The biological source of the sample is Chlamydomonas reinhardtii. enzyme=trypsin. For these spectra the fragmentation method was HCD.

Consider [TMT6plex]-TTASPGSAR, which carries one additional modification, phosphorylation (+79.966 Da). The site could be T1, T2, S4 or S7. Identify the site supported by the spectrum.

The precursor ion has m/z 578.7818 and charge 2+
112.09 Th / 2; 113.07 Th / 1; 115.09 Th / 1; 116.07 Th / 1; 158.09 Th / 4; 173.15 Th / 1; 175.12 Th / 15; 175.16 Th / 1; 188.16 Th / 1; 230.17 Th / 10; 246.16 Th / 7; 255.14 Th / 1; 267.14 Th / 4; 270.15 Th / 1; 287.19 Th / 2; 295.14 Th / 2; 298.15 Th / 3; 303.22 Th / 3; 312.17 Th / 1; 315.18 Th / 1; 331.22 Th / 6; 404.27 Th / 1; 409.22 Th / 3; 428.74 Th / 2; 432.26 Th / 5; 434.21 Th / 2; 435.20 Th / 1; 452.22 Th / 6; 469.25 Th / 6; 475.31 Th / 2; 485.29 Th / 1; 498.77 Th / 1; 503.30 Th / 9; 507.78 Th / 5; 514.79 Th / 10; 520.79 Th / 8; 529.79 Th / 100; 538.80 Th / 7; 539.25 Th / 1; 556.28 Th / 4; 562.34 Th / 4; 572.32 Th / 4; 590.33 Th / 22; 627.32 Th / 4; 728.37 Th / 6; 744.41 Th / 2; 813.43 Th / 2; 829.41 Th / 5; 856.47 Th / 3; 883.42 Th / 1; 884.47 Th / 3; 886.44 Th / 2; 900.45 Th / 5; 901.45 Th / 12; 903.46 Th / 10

The modification is assigned to S7: [TMT6plex]-TTASPGS[Phospho]AR. Compatible with b4 at 590.33 and b6 at 744.41: S7. Not compatible: S4. The signal assigned to b2 at 432.26, b3 at 503.30 and b4 at 590.33 is compatible with S7 and not with T2. Modification at S7 explains b1 at 331.22, b3 at 503.30 and b4 at 590.33; modification at T1 does not.

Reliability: 99%
Fragment annotation:
ion	m/z
y1	175.12
y2	246.16
b1	331.22
b2	432.26
b3	503.30
b4	590.33
b6	744.41
y1-NH3	158.09
y3-H3PO4	315.18
y5-H3PO4	469.25
y6-H3PO4	556.28
y7-H3PO4	627.32
y8-H3PO4	728.37
b3-H2O	485.29
b4-H2O	572.32
b7-H3PO4	813.43
b8-H3PO4	884.47
a1	303.22
a2	404.27
a3	475.31
a4	562.34
precursor-H3PO4 2+	529.79
Imm-R-NH3	112.09
intact tag	230.17